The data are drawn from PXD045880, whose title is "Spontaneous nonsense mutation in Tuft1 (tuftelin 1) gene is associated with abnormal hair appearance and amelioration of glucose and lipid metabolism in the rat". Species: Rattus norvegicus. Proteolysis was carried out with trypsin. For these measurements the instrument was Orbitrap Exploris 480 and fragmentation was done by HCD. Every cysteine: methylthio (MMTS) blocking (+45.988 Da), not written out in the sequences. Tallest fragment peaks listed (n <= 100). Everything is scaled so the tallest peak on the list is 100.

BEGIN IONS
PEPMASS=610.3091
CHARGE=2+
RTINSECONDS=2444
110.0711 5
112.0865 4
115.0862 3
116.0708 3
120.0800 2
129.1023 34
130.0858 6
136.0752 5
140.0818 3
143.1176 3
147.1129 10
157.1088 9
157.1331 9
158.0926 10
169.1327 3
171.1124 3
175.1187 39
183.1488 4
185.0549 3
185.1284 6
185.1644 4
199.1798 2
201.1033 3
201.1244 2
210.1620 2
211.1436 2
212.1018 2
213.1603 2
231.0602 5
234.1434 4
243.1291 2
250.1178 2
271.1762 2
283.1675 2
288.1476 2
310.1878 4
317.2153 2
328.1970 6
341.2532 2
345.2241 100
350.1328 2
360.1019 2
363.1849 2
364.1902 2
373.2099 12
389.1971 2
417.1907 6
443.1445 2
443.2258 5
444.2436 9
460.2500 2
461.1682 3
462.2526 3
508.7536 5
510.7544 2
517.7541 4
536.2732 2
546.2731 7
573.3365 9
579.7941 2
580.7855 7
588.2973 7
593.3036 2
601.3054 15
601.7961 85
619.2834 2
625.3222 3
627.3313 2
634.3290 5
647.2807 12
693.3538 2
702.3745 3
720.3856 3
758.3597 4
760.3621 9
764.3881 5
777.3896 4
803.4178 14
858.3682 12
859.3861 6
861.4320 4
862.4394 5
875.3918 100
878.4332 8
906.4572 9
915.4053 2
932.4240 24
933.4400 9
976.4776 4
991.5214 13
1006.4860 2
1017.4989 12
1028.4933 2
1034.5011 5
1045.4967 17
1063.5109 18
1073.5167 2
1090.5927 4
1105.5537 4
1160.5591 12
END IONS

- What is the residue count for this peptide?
  It has 10 residues.

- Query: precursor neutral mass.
  The calculation (m/z − 1.00728) × 2 returns 1218.604 Da.

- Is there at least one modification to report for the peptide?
  No, none.

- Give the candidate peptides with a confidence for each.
  RMETELDGLR, 0.99

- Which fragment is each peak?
  immonium R-NH3 112.0865, int(GL-CO) 143.1176, y1-H2O 157.1088, y1-NH3 158.0926, int(GL) 171.1124, y1 175.1187, y2-NH3 271.1762, b2 288.1476, y3-NH3 328.1970, y3 345.2241, a3 389.1971, b3 417.1907, y4-NH3 443.2258, y4 460.2500, y5 573.3365, prec-H2O 2+ 601.3054, prec-NH3 2+ 601.7961, a5 619.2834, b5 647.2807, y6 702.3745, b6 760.3621, y7 803.4178, b7-NH3 858.3682, b7 875.3918, b8 932.4240, a9 1017.4989, b9 1045.4967, y9 1063.5109
Probably co-isolated: KVINAFNDGLK, 2+, precursor 609.85. Ions: y1 147.1129, y3 317.2153, b3 341.2532, y6 693.3538, y7 764.3881, y8 878.4332, y9 991.5214, y10 1090.5927